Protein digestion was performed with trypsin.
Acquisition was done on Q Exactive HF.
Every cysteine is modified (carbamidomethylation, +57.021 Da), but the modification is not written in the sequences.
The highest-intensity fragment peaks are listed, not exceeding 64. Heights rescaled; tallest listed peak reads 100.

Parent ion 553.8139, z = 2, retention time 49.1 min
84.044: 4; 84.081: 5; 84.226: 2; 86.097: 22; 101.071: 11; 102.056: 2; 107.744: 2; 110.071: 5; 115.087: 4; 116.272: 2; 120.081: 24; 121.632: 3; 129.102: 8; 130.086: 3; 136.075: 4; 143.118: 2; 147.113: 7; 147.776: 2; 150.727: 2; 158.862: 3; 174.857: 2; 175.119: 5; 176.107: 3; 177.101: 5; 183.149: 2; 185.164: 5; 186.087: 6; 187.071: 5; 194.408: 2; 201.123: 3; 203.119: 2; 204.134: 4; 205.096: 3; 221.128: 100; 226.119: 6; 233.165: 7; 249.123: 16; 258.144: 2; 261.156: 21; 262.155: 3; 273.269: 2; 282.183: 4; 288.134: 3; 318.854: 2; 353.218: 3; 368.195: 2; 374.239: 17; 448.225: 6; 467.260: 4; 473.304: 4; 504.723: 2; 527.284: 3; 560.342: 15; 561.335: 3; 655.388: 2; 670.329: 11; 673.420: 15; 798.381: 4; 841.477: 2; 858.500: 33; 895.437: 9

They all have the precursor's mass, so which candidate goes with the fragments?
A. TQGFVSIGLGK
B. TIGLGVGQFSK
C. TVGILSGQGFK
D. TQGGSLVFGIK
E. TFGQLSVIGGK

Answer E: TFGQLSVIGGK. Ion matches (b and y): 4 for A, 1 for B, 3 for C, 2 for D and 9 for E.

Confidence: near certain
Fragment matches: [(84.044, "imm. Q-NH3"), (84.081, "imm. K-NH3"), (86.097, "imm. L/I"), (101.071, "imm. Q"), (120.081, "imm. F"), (129.102, "y(1)-H2O"), (130.086, "y(1)-NH3"), (147.113, "y(1)"), (177.101, "internal FG-CO"), (186.087, "internal GQ"), (201.123, "internal LS"), (204.134, "y(2)"), (205.096, "internal FG"), (221.128, "a(2)"), (249.123, "b(2)"), (261.156, "y(3)"), (288.134, "b(3)-H2O"), (374.239, "y(4)"), (473.304, "y(5)"), (560.342, "y(6)"), (673.420, "y(7)"), (841.477, "y(9)-NH3"), (858.500, "y(9)")]